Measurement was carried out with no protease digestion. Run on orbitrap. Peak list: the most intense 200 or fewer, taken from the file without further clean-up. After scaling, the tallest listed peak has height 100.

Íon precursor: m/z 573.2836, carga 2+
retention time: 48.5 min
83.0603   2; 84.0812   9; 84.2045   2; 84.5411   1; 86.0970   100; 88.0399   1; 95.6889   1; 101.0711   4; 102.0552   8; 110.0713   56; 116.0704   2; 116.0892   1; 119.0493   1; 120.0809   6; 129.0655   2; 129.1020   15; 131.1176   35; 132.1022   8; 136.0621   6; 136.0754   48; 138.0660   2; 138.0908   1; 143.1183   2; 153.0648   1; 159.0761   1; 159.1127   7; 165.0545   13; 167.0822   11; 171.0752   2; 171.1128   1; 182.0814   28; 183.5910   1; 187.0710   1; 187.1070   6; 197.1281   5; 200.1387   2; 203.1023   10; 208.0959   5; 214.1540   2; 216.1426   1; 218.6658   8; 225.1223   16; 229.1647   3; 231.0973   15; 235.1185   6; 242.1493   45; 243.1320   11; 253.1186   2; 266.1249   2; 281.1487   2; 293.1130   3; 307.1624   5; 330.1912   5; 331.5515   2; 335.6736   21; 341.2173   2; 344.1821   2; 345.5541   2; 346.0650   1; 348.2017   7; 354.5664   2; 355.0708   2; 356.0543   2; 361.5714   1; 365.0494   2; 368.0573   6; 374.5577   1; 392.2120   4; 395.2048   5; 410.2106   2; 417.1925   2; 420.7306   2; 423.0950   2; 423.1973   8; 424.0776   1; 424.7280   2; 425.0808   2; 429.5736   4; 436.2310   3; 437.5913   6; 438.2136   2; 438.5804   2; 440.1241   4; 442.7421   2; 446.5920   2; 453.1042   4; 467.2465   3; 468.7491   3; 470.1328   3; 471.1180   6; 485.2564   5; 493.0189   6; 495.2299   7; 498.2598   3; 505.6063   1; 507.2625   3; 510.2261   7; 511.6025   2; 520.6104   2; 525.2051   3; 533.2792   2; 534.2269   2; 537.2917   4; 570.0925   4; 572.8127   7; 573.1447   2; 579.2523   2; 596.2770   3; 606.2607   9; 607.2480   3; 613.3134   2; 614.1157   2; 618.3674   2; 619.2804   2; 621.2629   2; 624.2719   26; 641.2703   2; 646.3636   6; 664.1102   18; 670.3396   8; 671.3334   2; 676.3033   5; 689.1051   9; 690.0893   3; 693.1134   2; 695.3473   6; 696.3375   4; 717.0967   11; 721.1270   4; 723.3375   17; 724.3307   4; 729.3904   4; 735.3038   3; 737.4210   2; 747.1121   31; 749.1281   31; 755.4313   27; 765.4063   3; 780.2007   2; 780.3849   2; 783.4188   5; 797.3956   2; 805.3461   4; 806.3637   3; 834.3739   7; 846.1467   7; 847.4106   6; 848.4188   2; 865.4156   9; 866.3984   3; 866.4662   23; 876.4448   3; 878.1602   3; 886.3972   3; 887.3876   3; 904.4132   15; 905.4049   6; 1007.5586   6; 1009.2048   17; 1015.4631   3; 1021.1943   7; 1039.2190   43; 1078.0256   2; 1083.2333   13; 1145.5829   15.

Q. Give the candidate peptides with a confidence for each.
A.
1) LQVEGHSNVY (prob. 99%)

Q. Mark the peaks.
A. {"86.0970": "imm L/I", "101.0711": "imm Q", "102.0552": "imm E", "110.0713": "imm H", "136.0754": "imm Y", "182.0814": "y1", "214.1540": "a2", "225.1223": "b2-NH3", "242.1493": "b2", "281.1487": "y2", "341.2173": "b3", "423.1973": "internal-VEGH", "619.2804": "y5", "676.3033": "y6", "805.3461": "y7", "847.4106": "b8-H2O", "848.4188": "b8-H2O iso1", "865.4156": "b8", "886.3972": "y8-H2O", "887.3876": "y8-NH3", "904.4132": "y8"}

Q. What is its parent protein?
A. Ferroptosis suppressor protein 1 (AIFM2, Q9BRQ8), residues 272 to 281.